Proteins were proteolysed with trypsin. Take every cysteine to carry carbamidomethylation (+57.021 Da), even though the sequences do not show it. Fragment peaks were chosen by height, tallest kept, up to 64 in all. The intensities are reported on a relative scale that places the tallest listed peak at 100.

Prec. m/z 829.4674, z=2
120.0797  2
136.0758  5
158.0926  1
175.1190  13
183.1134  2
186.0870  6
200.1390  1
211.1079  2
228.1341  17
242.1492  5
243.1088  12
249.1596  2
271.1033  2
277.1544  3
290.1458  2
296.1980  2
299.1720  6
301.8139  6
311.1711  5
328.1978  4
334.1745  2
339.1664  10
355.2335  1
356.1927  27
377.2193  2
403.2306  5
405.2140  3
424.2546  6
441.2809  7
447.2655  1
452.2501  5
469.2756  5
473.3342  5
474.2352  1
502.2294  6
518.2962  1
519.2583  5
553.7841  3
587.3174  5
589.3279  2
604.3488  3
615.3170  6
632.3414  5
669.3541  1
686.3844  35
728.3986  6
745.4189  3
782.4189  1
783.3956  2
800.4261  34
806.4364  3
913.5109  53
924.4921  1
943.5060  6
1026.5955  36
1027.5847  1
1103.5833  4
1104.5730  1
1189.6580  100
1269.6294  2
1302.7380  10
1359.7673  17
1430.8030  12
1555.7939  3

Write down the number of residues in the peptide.
15 residues in total.

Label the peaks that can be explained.
175.1190: y1 +R, 290.1458: y2 +D, 403.2306: y3 +I, 589.3279: y5 +SV, 686.3844: y6 +P, 800.4261: y7 +N, 913.5109: y8 +L, 1026.5955: y9 +I, 1189.6580: y10 +Y, 1302.7380: y11 +I, 1359.7673: y12 +G, 1430.8030: y13 +A, 228.1341: b2 +IN, 299.1720: b3 +A, 356.1927: b4 +G, 469.2756: b5 +I, 632.3414: b6 +Y, 745.4189: b7 +I, 158.0926: y1-NH3, 669.3541: y6-NH3, 782.4189: y7-H2O, 783.3956: y7-NH3, 211.1079: b2-NH3, 339.1664: b4-NH3, 452.2501: b5-NH3, 615.3170: b6-NH3, 728.3986: b7-NH3, 200.1390: a2, 328.1978: a4, 441.2809: a5, 604.3488: a6, 186.0870: internal-NA, 242.1492: internal-AGI, 243.1088: internal-NAG, 249.1596: internal-IY-CO, 277.1544: internal-IY, 334.1745: internal-GIY, 405.2140: internal-AGIY, 136.0758: imm Y

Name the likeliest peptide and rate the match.
INAGIYILNPSVIDR - 99%

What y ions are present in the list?
y1, y2, y3, y5, y6, y7, y8, y9, y10, y11, y12 and y13.

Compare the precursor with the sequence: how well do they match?
The m/z calculates to 829.4672, so the error is +0.2 ppm.

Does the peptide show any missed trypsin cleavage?
It has none.